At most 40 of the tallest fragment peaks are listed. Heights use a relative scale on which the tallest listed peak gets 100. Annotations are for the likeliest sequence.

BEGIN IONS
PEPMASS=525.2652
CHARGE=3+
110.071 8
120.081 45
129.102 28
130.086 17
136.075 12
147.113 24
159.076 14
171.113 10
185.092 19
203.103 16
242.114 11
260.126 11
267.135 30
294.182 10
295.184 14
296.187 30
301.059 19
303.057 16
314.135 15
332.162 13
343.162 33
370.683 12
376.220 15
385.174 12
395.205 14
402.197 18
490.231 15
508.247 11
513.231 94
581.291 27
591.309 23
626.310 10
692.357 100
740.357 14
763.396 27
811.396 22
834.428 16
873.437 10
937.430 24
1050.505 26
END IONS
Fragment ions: 147.113 y1+; 376.220 y3+; 591.309 y5+; 692.357 y6+; 763.396 y7+; 834.428 y8+; 314.135 b3+; 385.174 b4+; 513.231 b5+; 626.310 b6+; 740.357 b7+; 811.396 b8+; 129.102 y1-H2O+; 130.086 y1-NH3+; 171.113 a2+; 242.114 int ATS-H2O; 260.126 int ATS
Sequences that fit:
* PTDAQINAATSQTQK, 99%
PTMs: none; Monoisotopic mass: 1572.7744 Da; Error: -0.4 ppm; Intensity explained: 51%; Backbone bonds with an ion: 10 of 14; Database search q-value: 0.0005; Measured neutral mass: 1572.774 Da; Residues whose order the peaks leave open: P1-D3, S11-Q12, T13-Q14

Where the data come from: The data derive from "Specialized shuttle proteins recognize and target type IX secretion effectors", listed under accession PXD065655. Organism of origin: Flavobacterium johnsoniae. Sample details: strain: CJ1827 (streptomycin-resistant derivative of ATCC 17061); material: cell lysate; medium: Casitone Yeast Extract (CYE); extract: anti-GFP co-immunoprecipitation after DSSO cross-linking. Digestion: trypsin. Mass spectrometer used: Q Exactive Plus. These are deconvoluted peaks, so an ion of higher charge, the precursor included, can appear at its 1+ m/z.